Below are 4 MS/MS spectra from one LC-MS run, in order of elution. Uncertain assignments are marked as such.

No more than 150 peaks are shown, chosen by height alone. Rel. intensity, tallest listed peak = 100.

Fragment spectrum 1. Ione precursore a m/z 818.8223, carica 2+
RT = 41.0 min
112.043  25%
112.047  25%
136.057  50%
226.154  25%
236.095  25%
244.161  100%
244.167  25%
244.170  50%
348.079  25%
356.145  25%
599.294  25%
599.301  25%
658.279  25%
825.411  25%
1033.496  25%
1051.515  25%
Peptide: GPS(+79.97)PS(+79.97)PEPEPEEPK
Probability correct: 90%
Chemical formula: C64H99N15O31P2
Precursor mass error: +11.8 ppm
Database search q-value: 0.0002
Order taken from the database: G1-S3, P4-S5, P6-E7, P8-E9, P10-E12, P13-K14
Matched peaks: 244.167 = y2, 599.301 = y5, 825.411 = y7, 1051.515 = y9, 658.279 = y11(2+), 226.154 = y2-H2O, 1033.496 = y9-H2O, 356.145 = EPE internal

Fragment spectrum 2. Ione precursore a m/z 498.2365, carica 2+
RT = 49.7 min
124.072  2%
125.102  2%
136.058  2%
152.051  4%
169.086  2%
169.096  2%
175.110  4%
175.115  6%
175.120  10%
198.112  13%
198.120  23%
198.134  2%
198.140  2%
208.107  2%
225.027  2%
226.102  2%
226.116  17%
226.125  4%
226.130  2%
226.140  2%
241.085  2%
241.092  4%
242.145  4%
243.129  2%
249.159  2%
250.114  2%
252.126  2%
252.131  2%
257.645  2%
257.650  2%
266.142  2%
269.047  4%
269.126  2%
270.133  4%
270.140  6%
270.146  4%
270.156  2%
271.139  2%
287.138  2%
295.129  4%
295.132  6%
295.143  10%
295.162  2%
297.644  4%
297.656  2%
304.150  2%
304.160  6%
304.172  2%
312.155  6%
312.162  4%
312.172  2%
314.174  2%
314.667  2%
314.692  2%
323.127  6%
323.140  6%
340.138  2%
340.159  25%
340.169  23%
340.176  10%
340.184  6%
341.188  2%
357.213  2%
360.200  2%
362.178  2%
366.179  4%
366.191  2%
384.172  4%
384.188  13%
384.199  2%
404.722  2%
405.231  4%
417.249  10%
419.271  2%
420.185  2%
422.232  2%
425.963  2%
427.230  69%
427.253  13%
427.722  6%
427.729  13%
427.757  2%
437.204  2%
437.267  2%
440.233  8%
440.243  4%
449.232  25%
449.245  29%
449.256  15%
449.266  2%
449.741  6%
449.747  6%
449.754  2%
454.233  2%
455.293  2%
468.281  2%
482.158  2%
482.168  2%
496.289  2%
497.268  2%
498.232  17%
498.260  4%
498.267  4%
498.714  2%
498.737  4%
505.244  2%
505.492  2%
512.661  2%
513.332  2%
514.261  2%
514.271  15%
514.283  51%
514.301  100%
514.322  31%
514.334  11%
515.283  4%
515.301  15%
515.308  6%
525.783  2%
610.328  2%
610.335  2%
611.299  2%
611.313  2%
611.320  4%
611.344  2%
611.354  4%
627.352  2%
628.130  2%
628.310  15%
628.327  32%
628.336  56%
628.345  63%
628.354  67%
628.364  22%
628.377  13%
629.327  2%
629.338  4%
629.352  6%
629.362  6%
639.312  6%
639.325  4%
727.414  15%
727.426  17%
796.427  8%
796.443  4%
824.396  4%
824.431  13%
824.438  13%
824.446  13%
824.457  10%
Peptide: TS(+79.97)VNPLER
Probability correct: 65%
Runners-up: T(+79.97)SVNPLER (confidence 30%)
The fragments leave the site open.
Matched peaks (top candidate): 175.120 = y1, 304.160 = y2, 417.249 = y3, 514.301 = y4, 628.345 = y5, 727.414 = y6, 482.168 = b4, 287.138 = y2-NH3, 496.289 = y4-H2O, 610.335 = y5-H2O, 611.320 = y5-NH3, 796.443 = y7-H3PO4, 270.146 = b3-H3PO4, 384.188 = b4-H3PO4, 449.245 = prec-H3PO4(2+), 498.232 = prec(2+), 454.233 = NPLE internal

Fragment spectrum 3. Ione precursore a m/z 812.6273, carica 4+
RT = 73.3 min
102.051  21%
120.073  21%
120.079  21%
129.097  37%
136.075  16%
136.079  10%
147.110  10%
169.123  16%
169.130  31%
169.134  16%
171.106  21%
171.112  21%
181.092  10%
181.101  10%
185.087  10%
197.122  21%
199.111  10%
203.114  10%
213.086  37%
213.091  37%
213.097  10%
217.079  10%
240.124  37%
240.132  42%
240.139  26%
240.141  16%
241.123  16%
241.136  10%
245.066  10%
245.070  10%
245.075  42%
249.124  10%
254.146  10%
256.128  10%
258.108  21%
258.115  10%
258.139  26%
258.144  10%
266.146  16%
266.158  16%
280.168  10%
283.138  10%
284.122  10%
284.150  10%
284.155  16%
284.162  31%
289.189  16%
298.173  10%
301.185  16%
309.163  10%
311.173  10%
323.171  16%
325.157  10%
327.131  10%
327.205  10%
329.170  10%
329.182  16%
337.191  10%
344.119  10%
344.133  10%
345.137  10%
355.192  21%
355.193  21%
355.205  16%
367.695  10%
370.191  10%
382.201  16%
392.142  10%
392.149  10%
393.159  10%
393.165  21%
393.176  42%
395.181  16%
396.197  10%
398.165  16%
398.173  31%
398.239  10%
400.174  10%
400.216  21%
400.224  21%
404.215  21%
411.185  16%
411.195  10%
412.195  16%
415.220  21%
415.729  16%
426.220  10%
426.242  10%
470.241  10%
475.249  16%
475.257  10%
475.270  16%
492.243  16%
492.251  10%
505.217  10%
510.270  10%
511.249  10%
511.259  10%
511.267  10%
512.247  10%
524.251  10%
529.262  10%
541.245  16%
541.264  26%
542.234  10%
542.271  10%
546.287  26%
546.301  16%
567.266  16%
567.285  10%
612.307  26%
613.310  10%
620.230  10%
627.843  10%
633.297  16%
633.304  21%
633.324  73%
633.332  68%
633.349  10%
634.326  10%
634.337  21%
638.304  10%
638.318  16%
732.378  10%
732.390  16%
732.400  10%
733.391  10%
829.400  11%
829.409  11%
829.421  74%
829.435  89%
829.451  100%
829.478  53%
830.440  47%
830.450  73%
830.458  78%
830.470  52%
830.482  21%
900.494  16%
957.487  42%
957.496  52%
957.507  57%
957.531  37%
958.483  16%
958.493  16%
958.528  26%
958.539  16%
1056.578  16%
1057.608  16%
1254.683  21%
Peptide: GTVAAEKTEY(+79.97)EDEFMPDPTVGAPVSAADAAK
Probability correct: 60%
Runners-up: GTVAAEKT(+79.97)EYEDEFMPDPTVGAPVSAADAAK (confidence 35%)
The fragments leave the site open.
Matched peaks (top candidate): 147.110 = y1, 289.189 = y3, 404.215 = y4, 475.249 = y5, 546.287 = y6, 633.324 = y7, 732.390 = y8, 829.435 = y9, 415.220 = y9(2+), 900.494 = y10, 957.496 = y11, 1056.578 = y12, 1254.683 = y14, 627.843 = y14(2+), 258.144 = b3, 329.182 = b4, 400.216 = b5, 529.262 = b6, 470.241 = y11-H2O(2+), 240.132 = b3-H2O, 311.173 = b4-H2O, 382.201 = b5-H2O, 511.249 = b6-H2O, 301.185 = a4, 258.108 = AAD internal, 284.162 = PVS internal, 298.173 = PTV internal, 345.137 = SAAD internal, 392.142 = DEF internal, 411.185 = PDPT internal, 541.264 = PVSAAD internal, 120.079 = imm F, 136.075 = imm Y, 542.271 = PVSAAD internal isotope, 634.326 = y7 isotope, 733.391 = y8 isotope, 830.440 = y9 isotope

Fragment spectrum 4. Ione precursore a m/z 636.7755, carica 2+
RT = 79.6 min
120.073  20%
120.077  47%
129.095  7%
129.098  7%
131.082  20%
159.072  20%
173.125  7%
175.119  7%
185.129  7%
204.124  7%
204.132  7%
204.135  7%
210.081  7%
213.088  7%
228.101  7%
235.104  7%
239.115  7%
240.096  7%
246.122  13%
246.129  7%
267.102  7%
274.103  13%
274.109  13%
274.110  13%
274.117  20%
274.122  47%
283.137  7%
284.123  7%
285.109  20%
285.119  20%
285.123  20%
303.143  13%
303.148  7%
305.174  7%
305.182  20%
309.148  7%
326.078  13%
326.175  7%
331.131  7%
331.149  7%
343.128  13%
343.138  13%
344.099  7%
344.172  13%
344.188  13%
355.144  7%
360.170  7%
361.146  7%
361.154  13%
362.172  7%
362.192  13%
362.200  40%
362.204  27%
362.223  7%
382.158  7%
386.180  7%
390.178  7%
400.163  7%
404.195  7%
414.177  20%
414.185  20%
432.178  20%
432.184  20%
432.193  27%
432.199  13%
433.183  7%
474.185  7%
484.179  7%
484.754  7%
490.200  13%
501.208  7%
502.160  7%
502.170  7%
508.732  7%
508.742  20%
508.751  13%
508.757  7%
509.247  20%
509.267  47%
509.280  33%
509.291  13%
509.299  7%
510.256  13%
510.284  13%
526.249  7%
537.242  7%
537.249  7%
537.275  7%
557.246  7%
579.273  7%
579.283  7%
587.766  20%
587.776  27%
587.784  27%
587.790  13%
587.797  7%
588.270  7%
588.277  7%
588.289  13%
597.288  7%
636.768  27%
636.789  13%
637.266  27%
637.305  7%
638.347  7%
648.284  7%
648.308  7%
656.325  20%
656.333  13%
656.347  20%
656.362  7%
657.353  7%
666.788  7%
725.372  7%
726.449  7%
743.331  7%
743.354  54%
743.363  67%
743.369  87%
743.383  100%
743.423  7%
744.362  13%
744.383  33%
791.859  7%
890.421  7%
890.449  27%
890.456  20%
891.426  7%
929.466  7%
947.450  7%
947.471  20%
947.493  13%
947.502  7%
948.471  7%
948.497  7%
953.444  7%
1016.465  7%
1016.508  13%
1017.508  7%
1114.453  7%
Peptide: TGS(+79.97)GFSFFGTGK
Probability correct: 75%
Runners-up: T(+79.97)GSGFSFFGTGK (confidence 20%)
The fragments leave the site open.
Matched peaks (top candidate): 204.135 = y2, 305.182 = y3, 362.204 = y4, 509.267 = y5, 656.333 = y6, 743.369 = y7, 890.449 = y8, 947.471 = y9, 1114.453 = y10, 326.078 = b3, 344.188 = y4-H2O, 725.372 = y7-H2O, 929.466 = y9-H2O, 1016.465 = y10-H3PO4, 508.742 = y10-H3PO4(2+), 537.249 = y11-H3PO4(2+), 228.101 = b3-H3PO4, 285.119 = b4-H3PO4, 432.184 = b5-H3PO4, 131.082 = a2, 587.784 = prec-H3PO4(2+), 636.768 = prec(2+), 509.247 = y10-H3PO4(2+) isotope, 637.266 = prec(2+) isotope, 948.471 = y9 isotope

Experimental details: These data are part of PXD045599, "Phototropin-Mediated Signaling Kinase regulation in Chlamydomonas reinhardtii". The sample was sourced from Chlamydomonas reinhardtii. Phosphoproteomics of Chlamydomonas reinhardtii wild type and phototropin mutant cells to find kinases in the phototropin signaling pathway. Cells were dark acclimated and then exposed to blue light. Cell lysis, methanol-chloroform precipitation, trypsin digestion, C18 cleanup, Fe-IMAC phosphopeptide enrichment, nanoUPLC C18 separation, TripleTOF 5600, label-free. The protein sample was treated with trypsin for digestion. Recorded on TripleTOF 5600.